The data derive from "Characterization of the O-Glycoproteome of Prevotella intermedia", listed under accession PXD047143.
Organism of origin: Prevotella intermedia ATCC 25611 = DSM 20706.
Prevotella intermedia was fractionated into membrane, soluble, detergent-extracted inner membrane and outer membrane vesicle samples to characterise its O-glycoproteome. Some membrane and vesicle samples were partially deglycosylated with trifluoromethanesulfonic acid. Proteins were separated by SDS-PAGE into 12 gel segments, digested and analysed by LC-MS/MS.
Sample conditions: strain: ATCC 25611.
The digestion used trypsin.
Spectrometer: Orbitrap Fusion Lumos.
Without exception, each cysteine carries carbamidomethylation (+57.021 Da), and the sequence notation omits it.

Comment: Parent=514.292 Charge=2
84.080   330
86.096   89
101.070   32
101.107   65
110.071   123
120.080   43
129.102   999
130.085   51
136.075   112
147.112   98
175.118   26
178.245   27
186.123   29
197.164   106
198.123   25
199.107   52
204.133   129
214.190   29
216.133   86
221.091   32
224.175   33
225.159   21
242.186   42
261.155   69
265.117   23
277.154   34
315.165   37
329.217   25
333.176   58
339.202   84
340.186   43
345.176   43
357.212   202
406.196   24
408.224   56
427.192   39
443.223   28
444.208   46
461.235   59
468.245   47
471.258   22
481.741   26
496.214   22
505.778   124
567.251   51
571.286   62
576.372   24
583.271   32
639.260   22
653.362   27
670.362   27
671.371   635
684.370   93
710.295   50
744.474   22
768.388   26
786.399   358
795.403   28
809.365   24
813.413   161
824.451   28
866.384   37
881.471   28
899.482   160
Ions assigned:
m/z 147.112: y_1 +K
m/z 204.133: y_2 +G
m/z 333.176: y_3 +E
m/z 461.235: y_4 +Q
m/z 671.371: y_6 +PL
m/z 786.399: y_7 +D
m/z 899.482: y_8 +I
m/z 242.186: b_2 +KI
m/z 357.212: b_3 +D
m/z 824.451: b_7
m/z 881.471: b_8 +G
m/z 129.102: y_1-H2O
m/z 130.085: y_1-NH3
m/z 186.123: y_2-H2O
m/z 315.165: y_3-H2O
m/z 443.223: y_4-H2O
m/z 444.208: y_4-NH3
m/z 653.362: y_6-H2O
m/z 768.388: y_7-H2O
m/z 224.175: b_2-H2O
m/z 225.159: b_2-NH3
m/z 339.202: b_3-H2O
m/z 340.186: b_3-NH3
m/z 101.107: a_1
m/z 214.190: a_2
m/z 329.217: a_3
m/z 505.778: precursor-NH3^2
m/z 468.245: int. PLQE
m/z 84.080: imm K-NH3
m/z 86.096: imm L/I
m/z 101.070: imm Q
Rank 1: KIDPLQEGK
Reliability: 99%
Close rivals: nothing close
Mods: none | Formula: C45H78N12O15 | Theoretical neutral mass: 1026.5710 Da | Matched intensity: 71% | Bonds covered: 7 of 8 | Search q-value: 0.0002 | Peptide ends: one end was not made by the enzyme